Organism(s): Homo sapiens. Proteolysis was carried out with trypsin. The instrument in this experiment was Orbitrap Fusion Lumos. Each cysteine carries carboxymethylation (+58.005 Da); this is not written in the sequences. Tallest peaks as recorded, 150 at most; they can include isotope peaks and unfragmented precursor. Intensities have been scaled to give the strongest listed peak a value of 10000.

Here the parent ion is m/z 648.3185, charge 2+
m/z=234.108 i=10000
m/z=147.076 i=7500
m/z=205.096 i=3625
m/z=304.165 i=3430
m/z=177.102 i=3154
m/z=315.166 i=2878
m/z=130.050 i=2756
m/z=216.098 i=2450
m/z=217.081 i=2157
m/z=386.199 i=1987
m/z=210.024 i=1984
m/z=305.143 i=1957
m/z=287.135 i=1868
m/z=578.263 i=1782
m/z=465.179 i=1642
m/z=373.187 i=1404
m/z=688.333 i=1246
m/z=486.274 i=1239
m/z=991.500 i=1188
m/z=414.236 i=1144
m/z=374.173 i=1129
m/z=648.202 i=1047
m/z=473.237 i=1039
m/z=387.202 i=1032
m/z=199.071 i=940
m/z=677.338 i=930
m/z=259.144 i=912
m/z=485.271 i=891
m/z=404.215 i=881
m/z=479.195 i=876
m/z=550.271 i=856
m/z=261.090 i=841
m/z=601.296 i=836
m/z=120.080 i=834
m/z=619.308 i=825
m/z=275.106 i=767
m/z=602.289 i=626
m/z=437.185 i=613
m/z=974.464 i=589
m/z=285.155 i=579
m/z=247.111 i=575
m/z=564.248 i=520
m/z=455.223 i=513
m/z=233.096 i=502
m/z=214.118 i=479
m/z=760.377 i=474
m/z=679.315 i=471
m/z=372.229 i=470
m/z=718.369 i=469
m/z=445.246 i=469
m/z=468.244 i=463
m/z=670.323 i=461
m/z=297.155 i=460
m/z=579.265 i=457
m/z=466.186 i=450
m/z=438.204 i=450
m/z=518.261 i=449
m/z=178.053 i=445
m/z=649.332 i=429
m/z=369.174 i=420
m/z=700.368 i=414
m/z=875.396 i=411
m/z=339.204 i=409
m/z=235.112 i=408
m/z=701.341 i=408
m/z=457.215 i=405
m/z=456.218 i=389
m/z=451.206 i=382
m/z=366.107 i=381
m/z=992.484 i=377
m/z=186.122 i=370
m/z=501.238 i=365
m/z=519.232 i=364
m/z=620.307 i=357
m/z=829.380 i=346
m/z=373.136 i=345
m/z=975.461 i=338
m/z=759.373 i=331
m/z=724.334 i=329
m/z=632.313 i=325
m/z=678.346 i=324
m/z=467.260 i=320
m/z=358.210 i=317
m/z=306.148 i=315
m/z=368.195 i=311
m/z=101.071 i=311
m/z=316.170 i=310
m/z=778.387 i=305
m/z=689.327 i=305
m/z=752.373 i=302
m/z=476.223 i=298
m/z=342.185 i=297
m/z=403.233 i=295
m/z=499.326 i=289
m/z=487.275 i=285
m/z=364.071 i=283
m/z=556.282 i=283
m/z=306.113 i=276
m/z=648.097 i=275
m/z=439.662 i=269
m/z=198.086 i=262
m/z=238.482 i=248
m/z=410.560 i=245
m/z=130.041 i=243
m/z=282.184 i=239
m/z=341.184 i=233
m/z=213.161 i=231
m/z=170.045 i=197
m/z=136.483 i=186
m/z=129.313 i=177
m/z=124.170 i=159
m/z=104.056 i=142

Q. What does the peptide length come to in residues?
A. 12 residues long.

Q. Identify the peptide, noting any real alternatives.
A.
- GFVCIVTNVASQ (0.99)

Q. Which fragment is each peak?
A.
mz,ion
234.108,y2
147.076,y1
205.096,b2
304.165,b3
177.102,a2
315.166,internal VTN
130.050,y1-NH3
216.098,y2-H2O
217.081,y2-NH3
386.199,y4-H2O
305.143,y3
287.135,y3-H2O
578.263,b5
465.179,b4
991.500,b9
414.236,internal VTNV
374.173,internal VCI
387.202,y4-H2O isotope
677.338,b6
404.215,y4
550.271,a5
261.090,internal VC
601.296,y6-H2O
120.080,Imm-F
619.308,y6
275.106,internal CI
602.289,y6-NH3
437.185,a4
974.464,b9-NH3
285.155,internal NVA
247.111,internal CI-CO
233.096,internal VC-CO
214.118,internal NV
760.377,b7-H2O
718.369,y7
297.155,internal VTN-H2O
579.265,b5 isotope
466.186,b4 isotope
518.261,y5
649.332,a6
700.368,y7-H2O
875.396,b8-NH3
235.112,y2 isotope
701.341,y7-NH3
992.484,y9
186.122,internal NV-CO
501.238,y5-NH3
620.307,y6 isotope
975.461,b9-NH3 isotope
678.346,b6 isotope
306.148,y3 isotope
101.071,Imm-Q
316.170,internal VTN isotope
778.387,b7
213.161,internal IV

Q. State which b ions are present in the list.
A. b2, b3, b4, b5, b6, b7 and b9.

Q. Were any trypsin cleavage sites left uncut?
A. None present.